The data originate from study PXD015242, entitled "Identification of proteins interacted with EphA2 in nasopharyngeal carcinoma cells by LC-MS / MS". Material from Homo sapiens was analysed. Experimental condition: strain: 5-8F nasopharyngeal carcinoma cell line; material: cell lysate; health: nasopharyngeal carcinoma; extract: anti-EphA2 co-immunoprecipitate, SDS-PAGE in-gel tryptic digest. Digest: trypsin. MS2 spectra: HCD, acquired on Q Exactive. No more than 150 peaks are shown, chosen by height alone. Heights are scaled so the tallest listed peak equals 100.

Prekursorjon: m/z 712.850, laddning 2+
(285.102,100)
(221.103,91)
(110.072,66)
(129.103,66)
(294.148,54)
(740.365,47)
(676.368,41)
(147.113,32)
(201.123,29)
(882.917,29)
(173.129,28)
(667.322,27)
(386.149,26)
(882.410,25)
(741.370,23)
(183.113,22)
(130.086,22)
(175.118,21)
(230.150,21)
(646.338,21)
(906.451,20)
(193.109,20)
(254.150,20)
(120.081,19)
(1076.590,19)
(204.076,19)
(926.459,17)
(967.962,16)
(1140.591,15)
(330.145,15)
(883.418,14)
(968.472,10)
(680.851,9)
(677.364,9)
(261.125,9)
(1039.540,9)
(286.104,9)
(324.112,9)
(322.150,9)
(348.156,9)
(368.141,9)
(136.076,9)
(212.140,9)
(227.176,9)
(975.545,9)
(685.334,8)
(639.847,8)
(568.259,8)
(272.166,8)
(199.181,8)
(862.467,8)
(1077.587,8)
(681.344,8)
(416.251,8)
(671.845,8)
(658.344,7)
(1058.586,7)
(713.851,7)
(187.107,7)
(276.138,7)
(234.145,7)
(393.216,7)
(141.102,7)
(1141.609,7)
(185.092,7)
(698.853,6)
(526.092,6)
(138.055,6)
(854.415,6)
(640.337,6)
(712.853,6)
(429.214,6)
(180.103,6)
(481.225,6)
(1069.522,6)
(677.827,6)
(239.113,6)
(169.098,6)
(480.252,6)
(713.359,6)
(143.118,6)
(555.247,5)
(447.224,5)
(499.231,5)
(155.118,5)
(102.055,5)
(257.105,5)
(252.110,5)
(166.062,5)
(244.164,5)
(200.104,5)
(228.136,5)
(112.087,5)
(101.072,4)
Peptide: M(+15.99)HTISVPYSVM(+15.99)K
How sure: near certain, 99%
Monoisotopic mass: 1423.6840 Da; Organism: Homo sapiens
Labelled peaks: 110.072 = immonium H | 129.103 = y1-H2O | 130.086 = y1-NH3 | 136.076 = immonium Y | 147.113 = y1 | 221.103 = b2-CH4SO | 230.150 = y2-CH4SO | 257.105 = a2 | 276.138 = y2-H2O | 285.102 = b2 | 286.104 = b2+i | 294.148 = y2 | 322.150 = b3-CH4SO | 330.145 = internal PYS-H2O | 348.156 = internal PYS | 368.141 = b3-H2O | 386.149 = b3 | 393.216 = y3 | 416.251 = y4-CH4SO | 447.224 = internal SVPY | 480.252 = y4 | 481.225 = b4-H2O | 499.231 = b4 | 568.259 = b5-H2O | 667.322 = b6-H2O | 676.368 = y6-CH4SO | 680.851 = precursor-CH4SO²⁺ | 685.334 = b6 | 712.853 = precursor²⁺ | 713.359 = precursor²⁺+i | 740.365 = y6 | 741.370 = y6+i | 862.467 = y8-CH4SO | 926.459 = y8 | 975.545 = y9-CH4SO | 1039.540 = y9 | 1140.591 = y10